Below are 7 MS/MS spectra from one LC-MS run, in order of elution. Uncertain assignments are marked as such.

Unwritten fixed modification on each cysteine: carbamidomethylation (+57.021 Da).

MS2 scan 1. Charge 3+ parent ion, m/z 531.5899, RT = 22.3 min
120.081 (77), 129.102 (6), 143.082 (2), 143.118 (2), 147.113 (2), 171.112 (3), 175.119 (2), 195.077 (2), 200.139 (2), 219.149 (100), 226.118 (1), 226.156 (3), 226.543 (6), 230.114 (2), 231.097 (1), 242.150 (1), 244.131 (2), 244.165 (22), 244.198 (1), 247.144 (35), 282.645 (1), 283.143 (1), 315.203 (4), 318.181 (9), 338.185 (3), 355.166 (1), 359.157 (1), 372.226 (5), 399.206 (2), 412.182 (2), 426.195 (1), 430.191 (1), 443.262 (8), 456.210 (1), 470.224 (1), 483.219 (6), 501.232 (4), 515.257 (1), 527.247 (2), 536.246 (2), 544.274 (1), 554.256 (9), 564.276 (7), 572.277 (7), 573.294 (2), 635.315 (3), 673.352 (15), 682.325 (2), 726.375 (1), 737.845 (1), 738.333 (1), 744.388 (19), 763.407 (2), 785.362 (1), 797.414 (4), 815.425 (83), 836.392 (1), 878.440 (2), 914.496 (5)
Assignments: y1 +R at 175.119, y2 +Y at 338.185, y4 +PE at 564.276, y4++ at 282.645, y5 +A at 635.315, y6 +K at 763.407, y7 +D at 878.440, y11++ at 682.325, b2 +TQ at 230.114, b3 +E at 359.157, y12-NH3++ at 737.845
Interpretation: TQEQDLDKAPEYR
Certainty: good, 90%
Modifications: none | Error: +0.0 ppm | Share of listed intensity explained: 5% | Bond coverage: 8 of 12 | From protein: Coatomer subunit beta (FOMPIDRAFT_1159068, S8FZ77) | Order not fixed by the main ion series: T1-Q2, Q4-L6, P10-E11
Probably co-isolated: FVAATEAGAPK (2+), giving y1 at 147.113, y2 at 244.165, b2 at 247.144, y3 at 315.203, b3 at 318.181, y4 at 372.226, y5 at 443.262, y7 at 673.352, y8 at 744.388, y9 at 815.425, y10 at 914.496

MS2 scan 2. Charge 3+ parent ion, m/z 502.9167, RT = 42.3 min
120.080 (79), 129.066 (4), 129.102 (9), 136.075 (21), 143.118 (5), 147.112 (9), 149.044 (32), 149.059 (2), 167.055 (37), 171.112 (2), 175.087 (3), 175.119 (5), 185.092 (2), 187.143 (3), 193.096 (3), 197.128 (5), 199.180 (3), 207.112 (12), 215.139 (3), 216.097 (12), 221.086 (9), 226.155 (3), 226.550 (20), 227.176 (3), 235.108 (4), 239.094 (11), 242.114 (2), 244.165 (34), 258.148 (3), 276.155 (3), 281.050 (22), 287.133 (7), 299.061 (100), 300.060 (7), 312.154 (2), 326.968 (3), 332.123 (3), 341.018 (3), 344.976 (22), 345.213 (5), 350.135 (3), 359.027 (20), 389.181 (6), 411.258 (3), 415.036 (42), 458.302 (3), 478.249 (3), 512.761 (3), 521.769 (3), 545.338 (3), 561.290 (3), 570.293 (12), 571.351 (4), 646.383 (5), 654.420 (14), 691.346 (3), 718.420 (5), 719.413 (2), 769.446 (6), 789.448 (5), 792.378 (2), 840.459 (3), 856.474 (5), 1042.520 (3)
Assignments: y1 +R at 175.119, y4 +VLA at 458.302, y5 +S at 545.338, y6 +T at 646.383, y8 +GH at 840.459, y9++ +D at 478.249, y10 +S at 1042.520, y10++ at 521.769, y11++ +P at 570.293, y10-H2O++ at 512.761, y11-H2O++ at 561.290, a2 at 193.096, internal-GFPS at 389.181, imm(F) at 120.080, imm(Y) at 136.075
Interpretation: YGFPSDGHTSVLAR
Certainty: firm, 99%
Modifications: none | Error: +1.3 ppm | Share of listed intensity explained: 23% | Bond coverage: 8 of 13 | From protein: Dihydroorotate dehydrogenase (quinone), mitochondrial (FOMPIDRAFT_1023363, S8EDI6) | Order not fixed by the main ion series: Y1-F3, G7-H8, V11-A13

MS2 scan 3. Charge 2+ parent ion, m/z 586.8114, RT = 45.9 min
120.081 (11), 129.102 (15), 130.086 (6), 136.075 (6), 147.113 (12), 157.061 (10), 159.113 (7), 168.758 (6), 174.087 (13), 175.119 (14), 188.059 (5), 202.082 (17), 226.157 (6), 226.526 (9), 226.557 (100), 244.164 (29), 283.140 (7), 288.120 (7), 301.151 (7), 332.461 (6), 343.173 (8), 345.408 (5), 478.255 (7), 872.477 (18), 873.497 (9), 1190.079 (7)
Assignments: y1 +K at 147.113, y2 +P at 244.164, y8 at 872.477, b2 +NS at 202.082, b3 +V at 301.151, y1-H2O at 129.102, y1-NH3 at 130.086, y2-H2O at 226.157, b3-H2O at 283.140, a2 at 174.087, internal-TEG at 288.120
Interpretation: NSVDITEGIPK
Certainty: good, 90%
Modifications: none | Error: -0.2 ppm | Share of listed intensity explained: 39% | Bond coverage: 4 of 10 | Order not fixed by the main ion series: N1-S2, D4-I9

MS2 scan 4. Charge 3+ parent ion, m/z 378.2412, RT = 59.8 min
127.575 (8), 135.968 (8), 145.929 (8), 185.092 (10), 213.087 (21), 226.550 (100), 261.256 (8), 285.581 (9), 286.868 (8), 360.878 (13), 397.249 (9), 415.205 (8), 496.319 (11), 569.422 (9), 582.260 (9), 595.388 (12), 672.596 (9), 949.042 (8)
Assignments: y3 +HLK at 397.249, y4 +V at 496.319, y5 +V at 595.388
Interpretation: VPDILVVHLK
Certainty: good, 90%
Modifications: none | Error: +0.2 ppm | Share of listed intensity explained: 12% | Bond coverage: 3 of 9 | Order not fixed by the main ion series: V1-L5, H8-K10

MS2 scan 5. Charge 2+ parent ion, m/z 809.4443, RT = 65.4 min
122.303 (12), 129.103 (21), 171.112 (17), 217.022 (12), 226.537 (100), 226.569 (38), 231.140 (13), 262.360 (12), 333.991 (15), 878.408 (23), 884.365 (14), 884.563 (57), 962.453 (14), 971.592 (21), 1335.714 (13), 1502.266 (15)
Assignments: y8 at 884.563, y9 +S at 971.592, b2 +LG at 171.112
Interpretation: LGGSGSSTSPVLTVLSR
Certainty: tentative, 60%

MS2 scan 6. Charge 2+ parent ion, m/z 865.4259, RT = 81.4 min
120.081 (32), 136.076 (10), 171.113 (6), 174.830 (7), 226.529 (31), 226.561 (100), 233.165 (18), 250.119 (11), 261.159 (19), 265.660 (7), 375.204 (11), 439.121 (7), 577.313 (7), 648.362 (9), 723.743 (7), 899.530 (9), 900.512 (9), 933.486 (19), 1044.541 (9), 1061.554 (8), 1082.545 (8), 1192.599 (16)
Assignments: y6 at 648.362, y9 +GLD at 933.486, y10 +Q at 1061.554, y11 +M at 1192.599, b2 +FL at 261.159, b3 +N at 375.204, y10-NH3 at 1044.541, a2 at 233.165, internal-GL at 171.113, imm(F) at 120.081, imm(Y) at 136.076
Interpretation: FLNYMQGLDTTLGEK
Certainty: good, 90%
Modifications: none | Error: -1.2 ppm | Share of listed intensity explained: 44% | Bond coverage: 6 of 14 | From protein: RRM domain-containing protein (FOMPIDRAFT_1024540, S8E0B1) | Order not fixed by the main ion series: F1-L2, G7-D9, T10-K15

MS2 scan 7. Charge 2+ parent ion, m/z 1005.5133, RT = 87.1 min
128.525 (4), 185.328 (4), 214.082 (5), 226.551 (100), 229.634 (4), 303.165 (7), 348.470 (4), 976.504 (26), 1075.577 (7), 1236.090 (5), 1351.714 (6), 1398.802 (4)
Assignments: y9 at 976.504, y10 +V at 1075.577, y12 +FE at 1351.714, b3-H2O at 214.082
Interpretation: SSGVSIQFEVPNTGELFAK
Certainty: tentative, 60%

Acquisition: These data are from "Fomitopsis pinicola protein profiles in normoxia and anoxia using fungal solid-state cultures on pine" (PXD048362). The sample was sourced from Fomitopsis pinicola. The sample was digested using trypsin. Source instrument: Orbitrap Exploris 480.